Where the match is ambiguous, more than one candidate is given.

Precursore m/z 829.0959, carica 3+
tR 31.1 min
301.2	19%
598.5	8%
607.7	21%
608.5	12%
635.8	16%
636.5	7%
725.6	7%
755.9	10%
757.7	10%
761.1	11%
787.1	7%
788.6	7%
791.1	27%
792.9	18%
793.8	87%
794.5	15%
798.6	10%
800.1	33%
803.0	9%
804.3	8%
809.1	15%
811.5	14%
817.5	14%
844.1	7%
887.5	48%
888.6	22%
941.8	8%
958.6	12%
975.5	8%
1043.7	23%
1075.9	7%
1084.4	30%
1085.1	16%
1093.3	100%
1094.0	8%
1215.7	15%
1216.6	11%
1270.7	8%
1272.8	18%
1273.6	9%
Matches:
* GSILDKDGNMLAGPGTAPSVGFVPGK | 90%
Calculated mass: 2484.2683 Da; Matched intensity: 72%; Bonds covered: 8 of 25; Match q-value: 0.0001
Marked peaks: 301.2 y3, 598.5 y13-18^2+, 607.7 y13^2+, 608.5 b12^2+, 635.8 y14^2+, 791.1 b17-18^2+, 793.8 y17^2+, 800.1 b17^2+, 887.5 y9, 888.6 y9 iso1, 941.8 b20^2+, 958.6 y10, 1043.7 b22^2+, 1084.4 b23-18^2+, 1093.3 b23^2+, 1215.7 b12, 1216.6 b12 iso1, 1270.7 y14, 1272.8 b13, 1273.6 b13 iso1

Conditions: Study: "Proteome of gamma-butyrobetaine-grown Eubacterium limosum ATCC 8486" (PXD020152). In terms of species, the sample is from Eubacterium limosum. Sample details: strain: ATCC 8486; genome: CP019962.1; material: cells; treatment: gamma-butyrobetaine as growth substrate; dose: 50 mM; medium: defined anaerobic low salt medium. Digest: trypsin. Acquisition instrument: Orbitrap Fusion. Expect fragment mass errors of up to 0.5 m/z.